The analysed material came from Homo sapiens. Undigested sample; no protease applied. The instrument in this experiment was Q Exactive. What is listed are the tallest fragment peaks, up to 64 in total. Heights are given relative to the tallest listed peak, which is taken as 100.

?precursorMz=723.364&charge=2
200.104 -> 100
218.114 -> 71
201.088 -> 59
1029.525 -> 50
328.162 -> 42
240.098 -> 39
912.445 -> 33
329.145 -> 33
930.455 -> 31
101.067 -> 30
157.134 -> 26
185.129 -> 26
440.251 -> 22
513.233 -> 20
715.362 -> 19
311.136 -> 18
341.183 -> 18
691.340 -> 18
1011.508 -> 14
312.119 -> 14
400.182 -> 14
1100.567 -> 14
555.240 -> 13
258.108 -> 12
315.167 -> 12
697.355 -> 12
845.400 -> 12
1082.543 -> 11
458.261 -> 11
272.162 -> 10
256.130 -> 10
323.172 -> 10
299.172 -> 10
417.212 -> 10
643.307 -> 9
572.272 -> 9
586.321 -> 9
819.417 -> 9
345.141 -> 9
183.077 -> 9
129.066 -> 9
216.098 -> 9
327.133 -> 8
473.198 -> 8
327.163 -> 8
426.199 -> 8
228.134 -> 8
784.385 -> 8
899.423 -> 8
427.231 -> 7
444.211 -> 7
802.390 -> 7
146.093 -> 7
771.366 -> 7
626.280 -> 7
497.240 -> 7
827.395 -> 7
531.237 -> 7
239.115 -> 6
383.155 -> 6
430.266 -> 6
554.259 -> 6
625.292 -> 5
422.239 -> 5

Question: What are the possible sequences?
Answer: {"ALSSVQESQVAQQA": 0.99}

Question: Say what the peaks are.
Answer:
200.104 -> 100 y2-H2O
218.114 -> 71 y2
201.088 -> 59 y2-NH3
1029.525 -> 50 b10
328.162 -> 42 y3-H2O
240.098 -> 39 int QE-H2O
912.445 -> 33 b9-H2O
329.145 -> 33 y3-NH3
930.455 -> 31 b9
101.067 -> 30 unknown
157.134 -> 26 a2
185.129 -> 26 b2
440.251 -> 22 b5-H2O
513.233 -> 20 unknown
715.362 -> 19 b7
311.136 -> 18 unknown
341.183 -> 18 b4-H2O
691.340 -> 18 unknown
1011.508 -> 14 b10-H2O
312.119 -> 14 unknown
400.182 -> 14 y4-NH3
1100.567 -> 14 b11
555.240 -> 13 unknown
258.108 -> 12 int QE
315.167 -> 12 int SVQ
697.355 -> 12 b7-H2O
845.400 -> 12 unknown
1082.543 -> 11 b11-H2O
458.261 -> 11 b5
272.162 -> 10 b3
256.130 -> 10 unknown
323.172 -> 10 unknown
299.172 -> 10 int QVA
417.212 -> 10 y4
643.307 -> 9 unknown
572.272 -> 9 unknown
586.321 -> 9 b6
819.417 -> 9 unknown
345.141 -> 9 int QES
183.077 -> 9 unknown
129.066 -> 9 unknown
216.098 -> 9 int SQ
327.133 -> 8 int QES-H2O
473.198 -> 8 int QESQ
327.163 -> 8 unknown
426.199 -> 8 unknown
228.134 -> 8 int VQ
784.385 -> 8 b8-H2O
899.423 -> 8 unknown
427.231 -> 7 int QVAQ
444.211 -> 7 int SVQE
802.390 -> 7 b8
146.093 -> 7 unknown
771.366 -> 7 unknown
626.280 -> 7 unknown
497.240 -> 7 unknown
827.395 -> 7 unknown
531.237 -> 7 unknown
239.115 -> 6 unknown
383.155 -> 6 unknown
430.266 -> 6 a5
554.259 -> 6 unknown
625.292 -> 5 unknown
422.239 -> 5 unknown